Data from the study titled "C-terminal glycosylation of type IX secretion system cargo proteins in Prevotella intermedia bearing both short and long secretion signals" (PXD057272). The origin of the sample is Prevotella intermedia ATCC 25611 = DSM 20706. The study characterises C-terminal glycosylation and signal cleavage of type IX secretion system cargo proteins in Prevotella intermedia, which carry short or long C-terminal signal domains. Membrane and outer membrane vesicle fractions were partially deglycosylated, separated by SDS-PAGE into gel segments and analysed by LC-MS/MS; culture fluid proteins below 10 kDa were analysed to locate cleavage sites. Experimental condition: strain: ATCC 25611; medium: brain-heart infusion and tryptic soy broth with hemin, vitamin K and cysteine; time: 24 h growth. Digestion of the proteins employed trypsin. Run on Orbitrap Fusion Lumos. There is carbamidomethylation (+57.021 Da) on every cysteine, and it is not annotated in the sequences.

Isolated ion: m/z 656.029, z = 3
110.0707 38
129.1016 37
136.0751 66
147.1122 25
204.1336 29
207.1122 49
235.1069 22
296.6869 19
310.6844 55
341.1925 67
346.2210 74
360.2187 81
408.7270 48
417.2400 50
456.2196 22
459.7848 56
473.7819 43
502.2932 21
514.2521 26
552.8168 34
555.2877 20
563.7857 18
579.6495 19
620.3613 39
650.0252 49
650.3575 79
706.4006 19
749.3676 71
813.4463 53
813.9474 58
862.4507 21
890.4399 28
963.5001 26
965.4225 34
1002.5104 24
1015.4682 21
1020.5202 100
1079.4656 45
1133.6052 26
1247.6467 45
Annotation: y1 +K = 147.1122, y2 +G = 204.1336, y3 +H = 341.1925, y4 +D = 456.2196, y5 +V = 555.2877, y7 +GH = 749.3676, y8 +I = 862.4507, y9 +T = 963.5001, y10 +G = 1020.5202, y11 +I = 1133.6052, y12 +N = 1247.6467, b5 = 620.3613, b5++ = 310.6844, b6++ +V = 360.2187, b7++ +N = 417.2400, b8++ +I = 473.7819, b9++ +G = 502.2932, b10++ +T = 552.8168, b13++ +IGH = 706.4006, b15++ +VD = 813.4463, y1-H2O = 129.1016, y10-H2O = 1002.5104, b7-NH3++ = 408.7270, p-H2O+++ = 650.0252, p-NH3+++ = 650.3575, imm(H) = 110.0707, b15++ isotope = 813.9474
Ranking:
1. RTKPHVNIGTIGHVDHGK (0.99)
Modified residues: none
Molecular formula: C85H140N30O24
Monoisotopic mass: 1965.0657 Da
Matched intensity: 71%
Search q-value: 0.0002
Protein match: Elongation factor Tu (tuf, A0A2G9IHV0)
Protein positions: 8-25
Protein's organism: Prevotella intermedia
Specificity: one end was not made by the enzyme